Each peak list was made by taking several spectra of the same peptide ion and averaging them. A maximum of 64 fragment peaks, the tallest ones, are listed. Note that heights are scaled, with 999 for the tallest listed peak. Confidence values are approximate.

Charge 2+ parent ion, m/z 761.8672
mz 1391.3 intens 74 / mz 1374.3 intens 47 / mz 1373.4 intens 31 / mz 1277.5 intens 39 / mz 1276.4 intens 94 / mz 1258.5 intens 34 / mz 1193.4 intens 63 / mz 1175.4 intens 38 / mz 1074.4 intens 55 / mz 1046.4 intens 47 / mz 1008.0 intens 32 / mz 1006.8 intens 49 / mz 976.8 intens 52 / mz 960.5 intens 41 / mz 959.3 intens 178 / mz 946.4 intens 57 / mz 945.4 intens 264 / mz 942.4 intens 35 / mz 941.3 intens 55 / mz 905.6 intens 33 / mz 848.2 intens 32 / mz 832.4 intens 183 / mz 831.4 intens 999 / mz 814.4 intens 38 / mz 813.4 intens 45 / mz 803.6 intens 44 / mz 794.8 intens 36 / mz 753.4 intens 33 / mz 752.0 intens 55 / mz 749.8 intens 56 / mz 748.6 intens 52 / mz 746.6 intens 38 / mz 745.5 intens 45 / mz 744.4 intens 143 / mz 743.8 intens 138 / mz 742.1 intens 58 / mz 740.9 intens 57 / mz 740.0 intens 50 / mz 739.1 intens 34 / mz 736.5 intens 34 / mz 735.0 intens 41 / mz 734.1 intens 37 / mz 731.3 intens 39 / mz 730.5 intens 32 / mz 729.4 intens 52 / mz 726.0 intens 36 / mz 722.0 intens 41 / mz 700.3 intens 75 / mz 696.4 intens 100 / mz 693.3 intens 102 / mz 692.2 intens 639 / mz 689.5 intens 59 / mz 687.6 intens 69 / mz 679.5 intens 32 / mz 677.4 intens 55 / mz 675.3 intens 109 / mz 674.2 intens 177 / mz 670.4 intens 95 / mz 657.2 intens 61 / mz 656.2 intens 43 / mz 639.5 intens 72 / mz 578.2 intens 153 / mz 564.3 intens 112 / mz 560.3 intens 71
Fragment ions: 564.3 y5 | 677.4 y6 +L | 734.1 y7 +G | 831.4 y8 +P | 945.4 y9 +N | 1193.4 y11 +FT | 578.2 b5 | 692.2 b6 +N | 959.3 b9 +PGL | 1074.4 b10 +D | 1276.4 b12 +TT | 560.3 b5-H2O | 674.2 b6-H2O | 941.3 b9-H2O | 1258.5 b12-H2O | 693.3 b6 13C | 832.4 y8 13C | 946.4 y9 13C | 1277.5 b12 13C
Possible sequences:
* ELSFTNPGLDTTDL - almost certain, 99%
Modified residues: none; Chemical formula: C66H103N15O26; Calculated mass: 1521.7199 Da; Matched intensity: 58%; Residues whose order the peaks leave open: E1-S3, F4-T5, D13-L14

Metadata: organism=Rattus norvegicus. How were the ions fragmented? By CID. Fragment m/z values are accurate only to about 0.5.